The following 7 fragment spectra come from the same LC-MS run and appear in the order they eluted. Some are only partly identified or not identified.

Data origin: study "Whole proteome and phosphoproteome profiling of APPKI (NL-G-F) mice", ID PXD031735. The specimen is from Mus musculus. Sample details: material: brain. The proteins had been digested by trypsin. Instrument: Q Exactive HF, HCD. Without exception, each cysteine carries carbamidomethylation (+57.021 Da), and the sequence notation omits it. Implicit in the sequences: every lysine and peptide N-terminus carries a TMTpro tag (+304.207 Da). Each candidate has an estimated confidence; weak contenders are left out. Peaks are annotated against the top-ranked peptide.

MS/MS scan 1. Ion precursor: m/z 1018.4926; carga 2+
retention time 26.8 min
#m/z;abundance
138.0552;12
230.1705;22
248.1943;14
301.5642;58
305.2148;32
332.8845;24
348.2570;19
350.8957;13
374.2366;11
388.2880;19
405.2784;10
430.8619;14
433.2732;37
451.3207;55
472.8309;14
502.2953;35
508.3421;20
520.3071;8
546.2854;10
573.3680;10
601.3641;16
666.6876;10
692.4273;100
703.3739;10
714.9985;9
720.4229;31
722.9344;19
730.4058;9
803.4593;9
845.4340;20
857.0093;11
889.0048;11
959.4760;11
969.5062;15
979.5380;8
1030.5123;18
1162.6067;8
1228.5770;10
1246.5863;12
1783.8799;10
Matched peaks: y1 at 451.32, y2 at 508.34, y4 at 692.43, y7 at 979.54, b1 at 433.27, y5-H2O at 803.46, b2-H3PO4 at 502.30, b3-H3PO4 at 601.36, b4-H3PO4 at 730.41, b5-H3PO4 at 845.43, b6-H3PO4 at 959.48, b7-H3PO4 at 1030.51, b9-H3PO4 at 1246.59, a1 at 405.28, p-H3PO4++ at 969.51, tag ion at 305.21
Sequence: QS[Phospho]VEDNASEPSGK (very strong, 99%)
Precursor error: -2.4 ppm; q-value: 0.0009; Source protein: Molybdopterin synthase catalytic subunit (Mocs2, Q9Z223); Location: 22-34

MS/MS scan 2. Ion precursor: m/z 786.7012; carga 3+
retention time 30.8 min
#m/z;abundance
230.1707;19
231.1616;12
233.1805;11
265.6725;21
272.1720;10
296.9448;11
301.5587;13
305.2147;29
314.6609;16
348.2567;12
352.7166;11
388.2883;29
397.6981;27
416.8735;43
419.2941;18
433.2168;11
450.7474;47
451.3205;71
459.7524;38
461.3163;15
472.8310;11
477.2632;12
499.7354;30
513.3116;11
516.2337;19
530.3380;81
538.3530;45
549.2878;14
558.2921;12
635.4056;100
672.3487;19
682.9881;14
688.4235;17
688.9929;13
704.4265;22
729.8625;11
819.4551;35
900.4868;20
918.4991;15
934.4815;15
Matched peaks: y1 at 451.32, y2 at 538.35, y3 at 635.41, b1 at 461.32, b1++ at 231.16, b2++ at 314.66, b6++ at 499.74, y4-H3PO4 at 704.43, y4-H3PO4++ at 352.72, y5-H3PO4 at 819.46, y6-H3PO4 at 934.48, b2-H3PO4 at 530.34, b2-H3PO4++ at 265.67, b4-H2O++ at 397.70, b5-H2O++ at 433.22, b6-H3PO4 at 900.49, b6-H3PO4++ at 450.75, b8-H3PO4++ at 558.29, b10-H3PO4++ at 672.35, b11-H3PO4++ at 729.86, tag ion at 305.21
Sequence: RS[Phospho]PSADQSLDDS[Phospho]PSK (very strong, 98%)
Precursor error: +0.8 ppm; Source protein: Potassium voltage-gated channel subfamily KQT member 2 (Kcnq2, Q9Z351); Location: 437-451

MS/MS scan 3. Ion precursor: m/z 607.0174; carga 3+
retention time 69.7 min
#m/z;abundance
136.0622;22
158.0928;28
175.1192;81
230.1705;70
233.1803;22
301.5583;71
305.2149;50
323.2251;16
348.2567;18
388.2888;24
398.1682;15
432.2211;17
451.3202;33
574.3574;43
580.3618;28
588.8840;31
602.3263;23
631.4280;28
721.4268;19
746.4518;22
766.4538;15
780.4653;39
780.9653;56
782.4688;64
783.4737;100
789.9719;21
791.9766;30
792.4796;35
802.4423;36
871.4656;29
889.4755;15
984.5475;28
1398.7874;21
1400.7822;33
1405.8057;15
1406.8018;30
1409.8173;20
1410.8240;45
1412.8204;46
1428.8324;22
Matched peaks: y1 at 175.12, y3 at 432.22, y5 at 602.33, y7 at 802.44, y1-NH3 at 158.09, y8-H3PO4 at 871.47, y9-H3PO4 at 984.55, b6-H3PO4++ at 588.88, p-H3PO4+++ at 574.36, tag ion at 305.21
Sequence: KLS[Phospho]SIGIQER (strong, 95%)
Precursor error: +2.3 ppm; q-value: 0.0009; Source protein: Isoform 2 of Disks large-associated protein 4 (Dlgap4, B1AZP2-2); Location: 663-672

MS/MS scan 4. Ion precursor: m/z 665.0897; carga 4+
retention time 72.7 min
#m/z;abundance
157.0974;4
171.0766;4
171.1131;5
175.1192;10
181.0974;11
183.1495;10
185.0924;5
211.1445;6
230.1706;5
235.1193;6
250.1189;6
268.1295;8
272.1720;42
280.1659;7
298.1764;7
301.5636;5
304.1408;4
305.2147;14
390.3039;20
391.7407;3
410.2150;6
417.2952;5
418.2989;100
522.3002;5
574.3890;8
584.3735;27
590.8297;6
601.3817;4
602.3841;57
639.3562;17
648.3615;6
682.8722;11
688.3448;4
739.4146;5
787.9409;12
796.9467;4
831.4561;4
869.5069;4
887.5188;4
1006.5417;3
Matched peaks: y1 at 175.12, y2 at 272.17, b1 at 418.30, b3 at 602.38, b6 at 887.52, y9-H3PO4++ at 648.36, y9-H2O++ at 688.34, b3-H2O at 584.37, b6-H2O at 869.51, a1 at 390.30, a3 at 574.39, internal-PS-CO at 157.10, internal-PL-CO at 183.15, internal-PS at 185.09, internal-PL at 211.14, internal-PH at 235.12, internal-SPL-H2O at 280.17, internal-SPL at 298.18, tag ion at 305.21
Sequence: LPSPTSPLS[Phospho]PHSNKSS[Phospho]PR (very weak, 35%); LPSPTS[Phospho]PLSPHSNKSS[Phospho]PR (very weak, 15%); LPSPTSPLSPHSNKS[Phospho]S[Phospho]PR (very weak, 10%); LPSPTSPLSPHS[Phospho]NKSS[Phospho]PR (very weak, 10%)

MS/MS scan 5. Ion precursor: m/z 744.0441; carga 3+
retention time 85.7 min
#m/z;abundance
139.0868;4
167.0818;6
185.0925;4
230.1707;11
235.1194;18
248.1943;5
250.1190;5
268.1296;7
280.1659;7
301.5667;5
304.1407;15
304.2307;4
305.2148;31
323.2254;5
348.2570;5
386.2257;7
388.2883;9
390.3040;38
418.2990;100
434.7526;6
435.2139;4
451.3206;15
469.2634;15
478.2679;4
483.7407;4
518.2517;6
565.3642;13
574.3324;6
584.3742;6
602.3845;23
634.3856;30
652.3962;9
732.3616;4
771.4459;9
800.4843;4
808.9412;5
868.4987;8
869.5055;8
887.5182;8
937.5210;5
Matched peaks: y1 at 451.32, y2 at 565.36, y3 at 732.36, y4++ at 435.21, y5++ at 483.74, b1 at 418.30, b3 at 602.38, b5 at 800.48, b6 at 887.52, y3-H3PO4 at 634.39, y4-H3PO4 at 771.45, y4-H3PO4++ at 386.23, y5-H3PO4 at 868.50, y5-H3PO4++ at 434.75, y6-H3PO4++ at 518.25, b3-H2O at 584.37, b6-H2O at 869.51, a1 at 390.30, internal-PS-H2O at 167.08, internal-PS at 185.09, internal-PH at 235.12, tag ion at 305.21
Sequence: LPSPTSPLS[Phospho]PHS[Phospho]NK (strong, 95%)
Precursor error: +0.5 ppm; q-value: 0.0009; Source protein: Protein piccolo (Pclo, Q9QYX7); Location: 2487-2500

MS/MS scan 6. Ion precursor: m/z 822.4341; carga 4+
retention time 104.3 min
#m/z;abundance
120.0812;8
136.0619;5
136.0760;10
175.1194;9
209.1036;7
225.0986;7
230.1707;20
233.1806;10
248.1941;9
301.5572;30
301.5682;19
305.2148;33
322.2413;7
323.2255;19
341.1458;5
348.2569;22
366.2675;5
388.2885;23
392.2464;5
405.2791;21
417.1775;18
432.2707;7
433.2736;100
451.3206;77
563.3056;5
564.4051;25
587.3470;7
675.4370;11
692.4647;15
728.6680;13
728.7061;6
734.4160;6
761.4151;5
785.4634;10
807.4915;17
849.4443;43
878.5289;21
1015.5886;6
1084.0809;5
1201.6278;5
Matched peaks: y1 at 451.32, y2 at 564.41, y3 at 692.46, y4 at 807.49, y5 at 878.53, y6 at 1015.59, b1 at 433.27, b3 at 587.35, b4 at 734.42, b5 at 849.44, y3-NH3 at 675.44, a1 at 405.28, internal-HA at 209.10, internal-SH at 225.10, internal-PEN at 341.15, internal-PGFD at 417.18, imm. F at 120.08, tag ion at 305.21
Sequence: QPGFDPWKS[Phospho]PENISHADQLK (moderate, 75%); QPGFDPWKSPENIS[Phospho]HADQLK (very weak, 25%)
Source protein: Cyclin-dependent kinase-like 5 (Cdkl5, Q3UTQ8); Location: 753-772

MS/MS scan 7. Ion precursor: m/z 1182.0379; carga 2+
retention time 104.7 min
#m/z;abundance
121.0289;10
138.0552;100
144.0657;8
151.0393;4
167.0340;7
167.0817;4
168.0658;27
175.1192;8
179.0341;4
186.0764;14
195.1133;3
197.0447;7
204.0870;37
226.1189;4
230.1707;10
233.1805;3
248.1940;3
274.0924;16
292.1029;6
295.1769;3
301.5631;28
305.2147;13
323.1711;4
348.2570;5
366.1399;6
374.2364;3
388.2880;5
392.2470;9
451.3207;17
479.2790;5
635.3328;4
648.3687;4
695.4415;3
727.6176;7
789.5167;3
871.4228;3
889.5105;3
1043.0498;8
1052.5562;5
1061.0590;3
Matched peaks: y1 at 175.12, y6 at 648.37, y8 at 889.51, b1 at 392.25, b2 at 479.28, b4-H3PO4 at 635.33, tag ion at 305.21
Sequence: SSS[Phospho]SQGS[Phospho]LM[Oxidation]EQISSVVTR (weak, 40%); SSSS[Phospho]QGS[Phospho]LM[Oxidation]EQISSVVTR (weak, 40%)